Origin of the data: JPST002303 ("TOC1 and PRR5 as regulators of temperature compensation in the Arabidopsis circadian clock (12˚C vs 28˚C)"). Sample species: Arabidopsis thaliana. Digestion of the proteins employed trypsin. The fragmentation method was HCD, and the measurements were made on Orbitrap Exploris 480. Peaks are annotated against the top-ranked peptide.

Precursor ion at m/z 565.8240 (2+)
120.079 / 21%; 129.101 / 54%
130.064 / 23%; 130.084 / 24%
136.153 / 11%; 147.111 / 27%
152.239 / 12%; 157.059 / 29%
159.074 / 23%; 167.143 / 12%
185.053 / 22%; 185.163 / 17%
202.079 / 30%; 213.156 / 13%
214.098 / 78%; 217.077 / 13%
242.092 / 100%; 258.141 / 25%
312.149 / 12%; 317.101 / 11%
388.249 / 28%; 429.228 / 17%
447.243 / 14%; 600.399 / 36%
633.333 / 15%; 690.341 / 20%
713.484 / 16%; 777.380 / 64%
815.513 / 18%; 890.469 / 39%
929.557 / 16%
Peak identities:
147.111 → y1
388.249 → y3
600.399 → y5
713.484 → y6
929.557 → y8
202.079 → b2
317.101 → b3
129.101 → y1-H2O
130.084 → y1-NH3
258.141 → y2-NH3
185.053 → b2-NH3
429.228 → int DTLV
Best match: SNDTLVILQK, 0.99
PTMs: none
Share of listed intensity explained: 36%
Backbone bonds with an ion: 6 of 9
Neutral mass: 1129.633 Da
Residues the ladder does not order: S1-N2, V6-I7, L8-Q9